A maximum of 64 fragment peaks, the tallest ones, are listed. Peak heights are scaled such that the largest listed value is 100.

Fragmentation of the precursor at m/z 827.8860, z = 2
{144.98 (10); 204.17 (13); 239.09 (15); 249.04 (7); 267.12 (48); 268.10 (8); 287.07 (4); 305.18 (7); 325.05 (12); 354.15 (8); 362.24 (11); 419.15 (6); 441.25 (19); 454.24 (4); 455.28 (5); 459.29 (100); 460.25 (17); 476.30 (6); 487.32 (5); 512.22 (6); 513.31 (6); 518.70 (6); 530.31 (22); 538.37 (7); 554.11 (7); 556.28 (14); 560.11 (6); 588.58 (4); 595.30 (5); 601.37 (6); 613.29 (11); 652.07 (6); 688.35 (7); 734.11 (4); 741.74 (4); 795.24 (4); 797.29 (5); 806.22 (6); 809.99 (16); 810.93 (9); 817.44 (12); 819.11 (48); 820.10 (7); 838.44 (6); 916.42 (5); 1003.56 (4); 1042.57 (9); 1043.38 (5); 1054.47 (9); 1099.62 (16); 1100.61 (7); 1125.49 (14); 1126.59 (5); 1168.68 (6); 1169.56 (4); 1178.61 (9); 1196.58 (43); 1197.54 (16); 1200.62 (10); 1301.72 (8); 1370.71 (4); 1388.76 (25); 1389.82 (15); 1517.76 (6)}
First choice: HESTTGPQSEAAPGTGK
Match confidence: 99%
PTMs: none | Precursor mass error: -1.2 ppm | Cleavages seen: 13 of 16
Explained peaks:
y2 204.17
a2 239.09
b2-H2O 249.04
b2 267.12
y3 305.18
b3 354.15
y4 362.24
y5-H2O 441.25
b4 455.28
y5 459.29
y5 M+1 460.25
y6-H2O 512.22
y6-NH3 513.31
y6 530.31
b5-H2O 538.37
b5 556.28
b6-H2O 595.30
y7 601.37
b6 613.29
y9 817.44
prec-H2O++ 819.11
b8 838.44
y11 1042.57
y11 M+1 1043.38
b10 1054.47
y12 1099.62
y12 M+1 1100.61
b11 1125.49
b11 M+1 1126.59
b12-H2O 1178.61
b12 1196.58
b12 M+1 1197.54
y13 1200.62
y14 1301.72
y15-H2O 1370.71
y15 1388.76
y15 M+1 1389.82
y16 1517.76

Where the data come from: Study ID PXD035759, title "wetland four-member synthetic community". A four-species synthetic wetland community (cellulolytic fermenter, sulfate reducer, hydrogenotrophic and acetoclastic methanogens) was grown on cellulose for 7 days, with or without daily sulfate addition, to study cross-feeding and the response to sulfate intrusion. Conditions of this sample: organism: Ruminiclostridium cellulolyticum + Desulfovibrio vulgaris + Methanospirillum hungatei + Methanosaeta concilii; strain: H10 + Hildenborough + JF-1 + GP6; material: cells (quad-culture cell pellet); medium: modified VM medium with 10 g/L cellulose. The digest was prepared with trypsin. The peptide ions were fragmented by HCD; the mass spectrometer was LTQ Orbitrap Elite. Fragments were measured at unit resolution, so match them within 0.5 m/z.